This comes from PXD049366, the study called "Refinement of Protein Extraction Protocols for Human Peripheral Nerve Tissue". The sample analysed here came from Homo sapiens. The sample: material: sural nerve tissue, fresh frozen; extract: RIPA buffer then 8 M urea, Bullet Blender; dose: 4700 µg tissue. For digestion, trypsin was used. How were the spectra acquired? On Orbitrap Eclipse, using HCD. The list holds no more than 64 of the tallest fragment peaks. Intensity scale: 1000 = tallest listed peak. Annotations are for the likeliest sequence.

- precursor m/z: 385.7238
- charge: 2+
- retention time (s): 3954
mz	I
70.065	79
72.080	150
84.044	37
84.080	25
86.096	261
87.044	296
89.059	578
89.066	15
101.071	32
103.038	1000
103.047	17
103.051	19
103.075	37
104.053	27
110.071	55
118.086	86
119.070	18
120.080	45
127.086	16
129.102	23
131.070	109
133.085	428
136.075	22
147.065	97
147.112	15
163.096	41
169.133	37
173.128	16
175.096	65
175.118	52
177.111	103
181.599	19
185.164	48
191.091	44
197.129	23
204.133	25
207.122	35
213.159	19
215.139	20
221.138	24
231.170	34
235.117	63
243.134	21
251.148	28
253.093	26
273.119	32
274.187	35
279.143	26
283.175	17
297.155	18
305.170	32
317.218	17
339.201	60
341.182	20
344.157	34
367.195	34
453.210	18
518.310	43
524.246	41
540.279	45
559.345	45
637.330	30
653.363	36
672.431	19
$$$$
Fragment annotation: 118.086 y1 +V | 231.170 y2 +L | 273.119 b3 +SGQ | 344.157 b4 +A | 540.279 b6 +PV | 653.363 b7 +L | 213.159 y2-H2O | 70.065 imm. P | 72.080 imm. V | 84.044 imm. Q-NH3 | 86.096 imm. L/I | 101.071 imm. Q
Peptide call: SGQAPVLV
P(correct): 30%
Also possible: another sequence or form, probability 70%
Observed mass: 769.433 Da